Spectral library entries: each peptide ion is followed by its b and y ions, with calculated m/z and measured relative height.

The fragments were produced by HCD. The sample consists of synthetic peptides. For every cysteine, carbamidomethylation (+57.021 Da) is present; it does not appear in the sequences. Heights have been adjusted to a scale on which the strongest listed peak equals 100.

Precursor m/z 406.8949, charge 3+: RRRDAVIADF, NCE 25
	166.09, 36.0 [y1]
	235.16, 2.0 [b3++]
	281.11, 12.0 [y2]
	292.67, 3.0 [b4++]
	328.19, 1.0 [b5++]
	377.73, 7.0 [b6++]
	434.27, 16.0 [b7++]
	469.79, 35.0 [b8++]
	527.30, 100.0 [b9++]

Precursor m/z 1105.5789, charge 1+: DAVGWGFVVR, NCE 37
	175.12, 64.0 [y1]
	187.07, 17.0 [b2]
	274.19, 8.0 [y2]
	286.14, 13.0 [b3]
	343.16, 25.0 [b4]
	373.26, 6.0 [y3]
	529.24, 12.0 [b5]
	577.35, 10.0 [y5]
	586.26, 29.0 [b6]
	733.33, 10.0 [b7]
	763.42, 5.0 [y6]
	820.45, 9.0 [y7]
	832.40, 5.0 [b8]
	919.51, 5.0 [y8]
	990.55, 100.0 [y9]

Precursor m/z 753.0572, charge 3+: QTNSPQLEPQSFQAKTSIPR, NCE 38
	175.12, 17.0 [y1]
	230.11, 24.0 [b2]
	272.17, 52.0 [y2]
	344.16, 3.0 [b3]
	385.26, 11.0 [y3]
	431.19, 7.0 [b4]
	472.29, 25.0 [y4]
	528.24, 4.0 [b5]
	567.82, 9.0 [y10++]
	573.34, 57.0 [y5]
	631.85, 6.0 [y11++]
	656.30, 3.0 [b6]
	680.37, 72.0 [y12++]
	701.43, 40.0 [y6]
	772.47, 62.0 [y7]
	801.44, 4.0 [y14++]
	900.53, 47.0 [y8]
	913.99, 3.0 [y16++]
	1047.59, 30.0 [y9]
	1134.63, 53.0 [y10]
	1262.69, 10.0 [y11]
	1359.74, 100.0 [y12]
	1488.78, 10.0 [y13]
	1601.86, 8.0 [y14]

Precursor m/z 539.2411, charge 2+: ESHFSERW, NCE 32
	205.10, 25.0 [y1]
	217.08, 7.0 [b2]
	354.14, 30.0 [b3]
	361.20, 8.0 [y2]
	431.20, 96.0 [y6++]
	437.20, 10.0 [b7++]
	474.72, 3.0 [y7++]
	490.24, 4.0 [y3]
	501.21, 6.0 [b4]
	577.27, 54.0 [y4]
	717.28, 2.0 [b6]
	724.34, 100.0 [y5]
	861.40, 23.0 [y6]
	873.38, 5.0 [b7]

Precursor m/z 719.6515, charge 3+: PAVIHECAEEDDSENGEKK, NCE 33
	147.11, 22.0 [y1]
	169.10, 91.0 [b2]
	259.66, 11.0 [b5++]
	268.17, 79.0 [b3]
	275.21, 36.0 [y2]
	288.16, 2.0 [y5++]
	324.18, 12.0 [b6++]
	381.25, 17.0 [b4]
	396.20, 21.0 [y7++]
	404.19, 47.0 [b7++]
	404.25, 3.0 [y3]
	439.71, 31.0 [b8++]
	453.71, 16.0 [y8++]
	461.27, 18.0 [y4]
	504.23, 41.0 [b9++]
	511.23, 16.0 [y9++]
	518.31, 26.0 [b5]
	568.76, 18.0 [b10++]
	575.31, 37.0 [y5]
	575.75, 11.0 [y10++]
	626.27, 19.0 [b11++]
	640.27, 2.0 [y11++]
	647.35, 23.0 [b6]
	675.79, 8.0 [y12++]
	683.78, 15.0 [b12++]
	704.36, 18.0 [y6]
	727.30, 7.0 [b13++]
	755.80, 7.0 [y13++]
	791.39, 53.0 [y7]
	791.82, 2.0 [b14++]
	807.38, 18.0 [b7]
	820.32, 16.0 [y14++]
	878.42, 23.0 [b8]
	888.85, 100.0 [y15++]
	906.42, 41.0 [y8]
	945.39, 43.0 [y16++]
	994.93, 32.0 [y17++]
	1007.46, 27.0 [b9]
	1021.44, 67.0 [y9]
	1030.45, 39.0 [y18++]
	1136.50, 9.0 [b10]
	1150.49, 41.0 [y10]
	1251.53, 8.0 [b11]
	1279.53, 15.0 [y11]
	1350.57, 12.0 [y12]
	1366.56, 6.0 [b12]
	1510.60, 8.0 [y13]
	1639.64, 5.0 [y14]

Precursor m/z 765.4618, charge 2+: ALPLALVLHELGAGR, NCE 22
	175.12, 2.0 [y1]
	185.13, 1.0 [b2]
	232.14, 2.0 [y2]
	282.18, 5.0 [b3]
	303.18, 2.0 [y3]
	360.20, 5.0 [y4]
	395.27, 3.0 [b4]
	466.30, 7.0 [b5]
	473.28, 5.0 [y5]
	532.81, 1.0 [y10++]
	568.33, 3.0 [y11++]
	579.39, 8.0 [b6]
	602.33, 7.0 [y6]
	673.40, 100.0 [y13++]
	678.45, 13.0 [b7]
	729.94, 2.0 [y14++]
	739.38, 21.0 [y7]
	791.54, 9.0 [b8]
	852.47, 16.0 [y8]
	928.60, 4.0 [b9]
	951.54, 10.0 [y9]
	1057.64, 4.0 [b10]
	1064.62, 8.0 [y10]
	1135.66, 3.0 [y11]
	1170.72, 2.0 [b11]
	1227.75, 1.0 [b12]
	1248.74, 1.0 [y12]
	1298.78, 1.0 [b13]
	1345.80, 2.0 [y13]

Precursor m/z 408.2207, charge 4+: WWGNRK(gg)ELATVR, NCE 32
	175.12, 40.0 [y1]
	188.12, 3.0 [y3++]
	274.19, 28.0 [y2]
	373.17, 3.0 [b2]
	375.24, 100.0 [y3]
	446.27, 91.0 [y4]
	543.82, 4.0 [y8++]
	559.36, 29.0 [y5]
	600.84, 31.0 [y9++]
	629.35, 27.0 [y10++]
	688.40, 8.0 [y6]

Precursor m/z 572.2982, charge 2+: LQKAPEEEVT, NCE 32
	120.07, 44.0 [y1]
	219.13, 32.0 [y2]
	242.15, 44.0 [b2]
	370.24, 9.0 [b3]
	398.71, 14.0 [b7++]
	441.28, 39.0 [b4]
	463.23, 45.0 [b8++]
	512.77, 6.0 [b9++]
	703.31, 17.0 [y6]
	774.35, 7.0 [y7]
	796.42, 21.0 [b7]
	902.45, 32.0 [y8]
	925.46, 100.0 [b8]
	1024.53, 11.0 [b9]

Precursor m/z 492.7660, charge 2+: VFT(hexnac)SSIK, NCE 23
	147.11, 3.0 [y1]
	247.14, 44.0 [b2]
	347.23, 2.0 [y3]
	434.26, 2.0 [y4]
	738.39, 100.0 [y5]
	885.46, 17.0 [y6]

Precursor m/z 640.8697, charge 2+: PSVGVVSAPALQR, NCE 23
	175.12, 5.0 [y1]
	185.09, 23.0 [b2]
	284.16, 25.0 [b3]
	303.18, 4.0 [y2]
	341.18, 32.0 [b4]
	416.26, 2.0 [y3]
	421.25, 1.0 [y8++]
	440.25, 79.0 [b5]
	487.30, 2.0 [y4]
	539.32, 52.0 [b6]
	548.83, 11.0 [y11++]
	584.35, 66.0 [y5]
	592.34, 4.0 [y12++]
	626.35, 16.0 [b7]
	655.39, 38.0 [y6]
	697.39, 15.0 [b8]
	742.42, 100.0 [y7]
	841.49, 98.0 [y8]
	940.56, 12.0 [y9]
	978.56, 1.0 [b11]
	997.58, 40.0 [y10]
	1096.65, 12.0 [y11]
	1106.62, 1.0 [b12]
	1183.68, 6.0 [y12]